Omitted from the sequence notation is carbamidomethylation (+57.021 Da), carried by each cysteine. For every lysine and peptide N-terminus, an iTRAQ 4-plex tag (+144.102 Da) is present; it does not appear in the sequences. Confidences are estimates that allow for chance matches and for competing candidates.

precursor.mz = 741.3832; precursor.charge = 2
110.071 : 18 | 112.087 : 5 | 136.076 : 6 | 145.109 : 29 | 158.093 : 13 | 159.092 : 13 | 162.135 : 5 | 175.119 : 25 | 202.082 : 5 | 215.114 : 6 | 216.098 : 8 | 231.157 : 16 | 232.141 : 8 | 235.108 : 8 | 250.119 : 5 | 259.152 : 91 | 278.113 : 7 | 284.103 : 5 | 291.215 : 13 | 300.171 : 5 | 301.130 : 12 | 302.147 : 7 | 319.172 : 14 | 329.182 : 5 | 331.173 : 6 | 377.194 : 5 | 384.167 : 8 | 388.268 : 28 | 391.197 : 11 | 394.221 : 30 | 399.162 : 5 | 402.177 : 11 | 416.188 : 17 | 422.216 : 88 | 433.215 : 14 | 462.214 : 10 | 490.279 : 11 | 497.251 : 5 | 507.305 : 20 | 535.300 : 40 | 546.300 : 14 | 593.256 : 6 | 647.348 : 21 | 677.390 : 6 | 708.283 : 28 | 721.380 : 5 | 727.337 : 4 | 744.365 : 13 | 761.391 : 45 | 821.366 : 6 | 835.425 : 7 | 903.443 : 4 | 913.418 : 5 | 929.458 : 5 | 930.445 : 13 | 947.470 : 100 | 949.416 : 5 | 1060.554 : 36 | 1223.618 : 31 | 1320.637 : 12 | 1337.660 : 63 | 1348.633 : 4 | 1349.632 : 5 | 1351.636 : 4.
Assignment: NYIWNTLNSGR
Confidence: 99%
Modified residues: only the fixed ones | Formula: C63[13C]3H100N19[15N]O19 | Calculated mass: 1480.7545 Da | Intensity explained: 73% | Backbone bonds with an ion: 10 of 10 | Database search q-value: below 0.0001 | Protein: Citrate synthase (Csl, Q80X68) | Taxon: Mus musculus | Precursor neutral mass: 1480.752 Da | Stretches of unproven order: none
Annotation:
  112.087 imm R-NH3
  136.076 imm Y
  145.109 tag ion
  158.093 y1-NH3
  159.092 imm W
  175.119 y1
  202.082 int. NS
  215.114 y2-NH3
  216.098 int. NT
  231.157 a1
  232.141 y2
  259.152 b1
  300.171 int. IW
  301.130 int. WN
  302.147 y3-NH3
  319.172 y3
  329.182 int. NTL
  384.167 int. WNT-H2O
  394.221 a2
  402.177 int. WNT
  416.188 y4-NH3
  422.216 b2
  433.215 y4
  507.305 a3
  535.300 b3
  546.300 y5
  647.348 y6
  721.380 b4
  744.365 y7-NH3
  761.391 y7
  835.425 b5
  929.458 y8-H2O
  930.445 y8-NH3
  947.470 y8
  1060.554 y9
  1223.618 y10

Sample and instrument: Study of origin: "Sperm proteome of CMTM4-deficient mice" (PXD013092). The analysed material came from Mus musculus. Cleaved with trypsin. The experiment used Q Exactive as its mass spectrometer.